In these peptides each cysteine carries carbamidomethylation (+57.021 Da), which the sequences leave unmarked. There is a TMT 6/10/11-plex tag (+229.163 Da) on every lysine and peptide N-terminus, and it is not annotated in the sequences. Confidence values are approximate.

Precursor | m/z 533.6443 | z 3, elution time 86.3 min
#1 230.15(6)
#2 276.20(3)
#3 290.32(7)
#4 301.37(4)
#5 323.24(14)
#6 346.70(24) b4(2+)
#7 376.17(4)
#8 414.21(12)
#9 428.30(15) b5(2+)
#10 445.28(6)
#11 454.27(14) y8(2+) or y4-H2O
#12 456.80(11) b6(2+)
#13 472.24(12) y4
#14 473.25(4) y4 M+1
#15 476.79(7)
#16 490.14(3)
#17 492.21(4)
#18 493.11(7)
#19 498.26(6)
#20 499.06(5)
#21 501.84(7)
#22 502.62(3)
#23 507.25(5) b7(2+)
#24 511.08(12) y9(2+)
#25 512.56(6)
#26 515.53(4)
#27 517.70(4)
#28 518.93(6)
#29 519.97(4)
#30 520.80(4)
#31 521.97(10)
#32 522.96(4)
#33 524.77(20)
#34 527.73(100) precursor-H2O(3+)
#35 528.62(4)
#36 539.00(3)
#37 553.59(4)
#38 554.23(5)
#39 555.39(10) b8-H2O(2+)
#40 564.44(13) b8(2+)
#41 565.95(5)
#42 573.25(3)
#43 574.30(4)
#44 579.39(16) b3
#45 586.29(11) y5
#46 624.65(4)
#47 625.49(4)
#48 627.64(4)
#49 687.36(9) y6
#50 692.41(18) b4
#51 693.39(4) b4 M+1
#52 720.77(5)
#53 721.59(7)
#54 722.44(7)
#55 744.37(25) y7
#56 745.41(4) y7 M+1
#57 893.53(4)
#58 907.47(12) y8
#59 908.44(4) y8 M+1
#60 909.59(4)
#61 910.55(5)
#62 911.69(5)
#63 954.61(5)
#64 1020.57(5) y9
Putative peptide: HVLLYGTNPLSR
Chance of being right: 99%
PTMs: only the fixed ones
Calculated mass: 1597.9143 Da
Error: -2.0 ppm
Share of listed intensity explained: 57%
Cleavages seen: 6 of 11
Source protein: Histone deacetylase 7 (HDAC7, Q8WUI4)
Position in protein: 585-596
Organism: Homo sapiens
Neutral mass: 1597.911 Da

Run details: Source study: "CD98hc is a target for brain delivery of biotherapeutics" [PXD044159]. Sample source (organism): Homo sapiens. Peptides were generated by digestion with trypsin. The instrument was Orbitrap Fusion, and the fragmentation method was CID. Fragment m/z values are accurate only to about 0.5.